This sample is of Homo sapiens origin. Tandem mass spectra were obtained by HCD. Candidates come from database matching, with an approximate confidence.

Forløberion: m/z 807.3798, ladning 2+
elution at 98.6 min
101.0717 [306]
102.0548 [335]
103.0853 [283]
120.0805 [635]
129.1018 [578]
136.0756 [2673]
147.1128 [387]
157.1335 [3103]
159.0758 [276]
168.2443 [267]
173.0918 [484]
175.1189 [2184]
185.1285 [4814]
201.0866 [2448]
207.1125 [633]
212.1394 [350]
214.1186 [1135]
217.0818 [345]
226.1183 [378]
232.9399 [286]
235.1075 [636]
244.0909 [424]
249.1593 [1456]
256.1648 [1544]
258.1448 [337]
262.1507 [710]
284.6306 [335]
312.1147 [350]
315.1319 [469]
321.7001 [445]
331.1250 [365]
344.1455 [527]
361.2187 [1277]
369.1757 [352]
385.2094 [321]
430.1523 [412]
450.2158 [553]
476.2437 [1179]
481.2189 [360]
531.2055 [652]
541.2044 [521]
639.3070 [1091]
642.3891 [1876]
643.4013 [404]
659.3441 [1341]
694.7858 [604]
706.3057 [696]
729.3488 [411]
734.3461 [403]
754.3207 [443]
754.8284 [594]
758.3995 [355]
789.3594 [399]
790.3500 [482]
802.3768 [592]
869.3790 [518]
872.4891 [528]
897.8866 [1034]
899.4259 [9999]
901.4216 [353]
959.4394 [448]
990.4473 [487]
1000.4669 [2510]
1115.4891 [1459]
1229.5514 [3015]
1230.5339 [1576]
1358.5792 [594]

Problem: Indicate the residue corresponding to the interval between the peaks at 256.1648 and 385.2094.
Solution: With a residue mass of 129.0426, glutamate (E) matches the gap of 129.0446.

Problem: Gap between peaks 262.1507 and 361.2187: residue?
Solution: Peak-to-peak difference 99.0680; matches valine (V), residue mass 99.0684.

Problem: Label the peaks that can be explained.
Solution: y1 +R 175.12; y2 +S 262.15; y3 +V 361.22; y4 +D 476.24; y5 +Y 639.31; y6 +Y 802.38; y7 +P 899.43; y7^2 450.22; y8 +T 1000.47; y9 +D 1115.49; y10 +N 1229.55; y11 +E 1358.58; b2 +AL 185.13; b3 +A 256.16; b4 +E 385.21; y12-18^2 706.31; a2 157.13; internal AE-28 173.09; internal AE 201.09; internal DT 217.08; internal EN 244.09; internal AEN 315.13; internal NDT 331.13; imm(E) 102.05; imm(Y) 136.08

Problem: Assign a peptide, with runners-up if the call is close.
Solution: ALAENDTPYYDVSR
Reliability: confident

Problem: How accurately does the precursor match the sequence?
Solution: A theoretical m/z of 807.3757 puts the error at +5.0 ppm.

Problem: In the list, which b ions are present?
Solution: b2, b3 and b4.

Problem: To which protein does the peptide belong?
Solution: VIP peptides (VIP, P01282), residues 64 to 77.

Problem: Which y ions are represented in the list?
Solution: y1, y2, y3, y4, y5, y6, y7, y8, y9, y10 and y11.